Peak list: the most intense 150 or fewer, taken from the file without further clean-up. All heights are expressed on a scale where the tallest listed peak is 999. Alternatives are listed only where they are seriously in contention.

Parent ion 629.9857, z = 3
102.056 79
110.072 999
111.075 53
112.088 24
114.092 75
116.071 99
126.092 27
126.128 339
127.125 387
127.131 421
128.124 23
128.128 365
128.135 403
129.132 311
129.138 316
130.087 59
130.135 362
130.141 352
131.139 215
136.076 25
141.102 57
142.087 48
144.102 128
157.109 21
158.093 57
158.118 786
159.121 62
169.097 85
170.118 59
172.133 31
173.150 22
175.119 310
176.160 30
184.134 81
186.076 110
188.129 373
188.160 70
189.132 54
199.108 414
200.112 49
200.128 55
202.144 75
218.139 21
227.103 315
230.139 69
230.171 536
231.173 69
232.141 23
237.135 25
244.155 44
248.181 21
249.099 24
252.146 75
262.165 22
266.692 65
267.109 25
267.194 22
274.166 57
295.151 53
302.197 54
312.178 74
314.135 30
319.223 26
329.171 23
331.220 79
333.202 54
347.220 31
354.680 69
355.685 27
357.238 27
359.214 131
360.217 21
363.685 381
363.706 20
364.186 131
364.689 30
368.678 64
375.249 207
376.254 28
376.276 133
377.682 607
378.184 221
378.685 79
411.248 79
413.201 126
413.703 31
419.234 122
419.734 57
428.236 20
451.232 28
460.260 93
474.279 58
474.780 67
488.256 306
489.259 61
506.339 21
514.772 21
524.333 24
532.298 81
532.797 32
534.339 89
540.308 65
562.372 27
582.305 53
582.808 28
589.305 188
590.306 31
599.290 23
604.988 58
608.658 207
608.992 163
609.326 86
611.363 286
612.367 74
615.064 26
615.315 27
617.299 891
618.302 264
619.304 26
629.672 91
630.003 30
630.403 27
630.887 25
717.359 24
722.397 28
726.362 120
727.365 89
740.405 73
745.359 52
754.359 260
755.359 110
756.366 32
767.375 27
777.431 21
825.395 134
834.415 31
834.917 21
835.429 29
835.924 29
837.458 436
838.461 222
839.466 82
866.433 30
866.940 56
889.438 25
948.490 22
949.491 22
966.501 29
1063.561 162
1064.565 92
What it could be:
1. [TMT6plex]-EEEHAPEPESIVHR | 0.99
PTMs: a TMT 6/10/11-plex tag on the N-terminus; Formula: C78[13C]4H127N22[15N]O28; Theoretical neutral mass: 1886.9325 Da; Mass error: +1.4 ppm; Intensity explained: 69%; Residues whose order the peaks leave open: none
Fragment annotation: y1 = 175.119, y2 = 312.178, y3 = 411.248, y4 = 524.333, y5 = 611.363, y6 = 740.405, y7 = 837.458, y7²⁺ = 419.234, y8 = 966.501, y9 = 1063.561, b1 = 359.214, b2 = 488.256, b3 = 617.299, b4 = 754.359, b4²⁺ = 377.682, b5 = 825.395, b5²⁺ = 413.201, y1-H2O = 157.109, y1-NH3 = 158.093, y2-NH3 = 295.151, y6-H2O = 722.397, y8-H2O = 948.490, b3-H2O = 599.290, b4-H2O²⁺ = 368.678, a1 = 331.220, a2 = 460.260, a3 = 589.305, a4 = 726.362, int. AP-CO = 141.102, int. AP = 169.097, int. PE-CO = 199.108, int. PE = 227.103, int. VH = 237.135, int. EH-H2O = 249.099, int. EH = 267.109, int. PES = 314.135, Imm-E = 102.056, Imm-H = 110.072, Imm-R-NH3 = 112.088, whole tag = 230.171, reporter ion = 126.128, reporter ion = 127.125, reporter ion = 127.131, reporter ion = 128.124, reporter ion = 128.128, reporter ion = 128.135, reporter ion = 129.132, reporter ion = 129.138, reporter ion = 130.135, reporter ion = 130.141, reporter ion = 131.139, Imm-H iso1 = 111.075, int. PE-CO iso1 = 200.112, whole tag iso1 = 231.173, b1 iso1 = 360.217, b4²⁺ iso1 = 378.184, b4²⁺ iso2 = 378.685, b5²⁺ iso1 = 413.703, y7²⁺ iso1 = 419.734, b2 iso1 = 489.259, a3 iso1 = 590.306, y5 iso1 = 612.367, b3 iso1 = 618.302, b3 iso2 = 619.304, a4 iso1 = 727.365, b4 iso1 = 755.359, b4 iso2 = 756.366, y7 iso1 = 838.461, y7 iso2 = 839.466, y8-H2O iso1 = 949.491, y9 iso1 = 1064.565

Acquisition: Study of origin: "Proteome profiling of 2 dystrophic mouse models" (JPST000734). Sample: Mus musculus. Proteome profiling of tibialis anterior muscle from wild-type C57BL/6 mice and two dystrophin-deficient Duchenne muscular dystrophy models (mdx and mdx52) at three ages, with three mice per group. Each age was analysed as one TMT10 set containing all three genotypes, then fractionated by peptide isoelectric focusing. The sample: strain: C57BL/6 background; material: tibialis anterior muscle; health: mixed: healthy and Duchenne muscular dystrophy models; time: 16 weeks of age; multiplexed genotypes: wild type, mdx, mdx52 (3 mice each); fraction: IEF fraction 55. enzyme=trypsin. MS instrument: Q Exactive | fragmentation: HCD.